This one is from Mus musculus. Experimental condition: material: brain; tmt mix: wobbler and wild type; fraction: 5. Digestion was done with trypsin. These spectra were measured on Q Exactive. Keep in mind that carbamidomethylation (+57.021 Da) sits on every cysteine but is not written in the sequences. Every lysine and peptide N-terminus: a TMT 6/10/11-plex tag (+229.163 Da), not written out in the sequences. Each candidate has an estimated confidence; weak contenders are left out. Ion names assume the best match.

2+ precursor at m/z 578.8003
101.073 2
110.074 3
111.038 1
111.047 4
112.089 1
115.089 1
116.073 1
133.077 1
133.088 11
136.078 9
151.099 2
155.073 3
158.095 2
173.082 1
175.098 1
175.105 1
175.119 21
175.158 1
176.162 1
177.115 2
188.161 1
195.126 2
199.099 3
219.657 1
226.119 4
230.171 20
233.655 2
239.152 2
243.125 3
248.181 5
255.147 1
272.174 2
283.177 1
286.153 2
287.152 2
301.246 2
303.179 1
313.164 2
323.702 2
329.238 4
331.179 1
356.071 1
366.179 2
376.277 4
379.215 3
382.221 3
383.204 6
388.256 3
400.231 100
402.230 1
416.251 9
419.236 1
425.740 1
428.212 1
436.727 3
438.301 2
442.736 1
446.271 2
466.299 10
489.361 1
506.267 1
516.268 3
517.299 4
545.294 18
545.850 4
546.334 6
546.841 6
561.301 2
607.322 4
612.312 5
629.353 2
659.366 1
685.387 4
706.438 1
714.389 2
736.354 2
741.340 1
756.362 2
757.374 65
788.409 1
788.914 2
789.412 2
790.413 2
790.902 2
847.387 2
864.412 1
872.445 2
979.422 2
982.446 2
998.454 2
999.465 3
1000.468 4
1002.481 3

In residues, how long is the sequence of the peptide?
7 residues in total.

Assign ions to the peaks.
ion	m/z
y1	175.119
y2	303.179
y3	400.231
y5	612.312
b1	416.251
b2	545.294
b4	757.374
y1-NH3	158.095
y2-NH3	286.153
y3-H2O	382.221
y3-NH3	383.204
a1	388.256
a2	517.299
int(PQ)	226.119
immonium R-NH3	112.089
intact tag	230.171

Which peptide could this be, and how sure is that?
WEPDPQR, 0.95

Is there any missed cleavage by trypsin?
None.

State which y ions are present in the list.
y1, y2, y3 and y5.

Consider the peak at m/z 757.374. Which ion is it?
m/z 757.374: b4, the first 4 residues (WEPD), charge 1+.